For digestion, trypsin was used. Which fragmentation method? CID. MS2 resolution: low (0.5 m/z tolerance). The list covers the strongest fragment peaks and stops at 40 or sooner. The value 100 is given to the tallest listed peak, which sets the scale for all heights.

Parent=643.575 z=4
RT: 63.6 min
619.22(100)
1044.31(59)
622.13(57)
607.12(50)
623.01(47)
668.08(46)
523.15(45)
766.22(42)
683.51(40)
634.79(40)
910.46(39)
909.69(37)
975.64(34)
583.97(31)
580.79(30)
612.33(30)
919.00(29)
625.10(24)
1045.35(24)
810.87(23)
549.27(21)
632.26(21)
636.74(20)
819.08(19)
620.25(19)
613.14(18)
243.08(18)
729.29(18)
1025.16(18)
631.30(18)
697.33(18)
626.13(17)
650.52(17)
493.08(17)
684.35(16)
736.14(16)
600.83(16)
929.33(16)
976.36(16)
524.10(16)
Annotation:
y4	523.15
y5 +V	622.13
b14++	810.87
b15+++ +E	583.97
b16++ +S	919.00
b17++ +L	975.64
b18++ +V	1025.16
y2-H2O	243.08
y4 M+1	524.10
Assignment: SN(+0.98)IDRLEGDHQLLQESLVFDNK
Match confidence: outside chance
Could also be: SNIDRLEGDHQLLQ(+0.98)ESLVFDNK - outside chance; SNIDRLEGDHQ(+0.98)LLQESLVFDNK - outside chance
The site of the modification is ambiguous.
Neutral mass: 2570.271 Da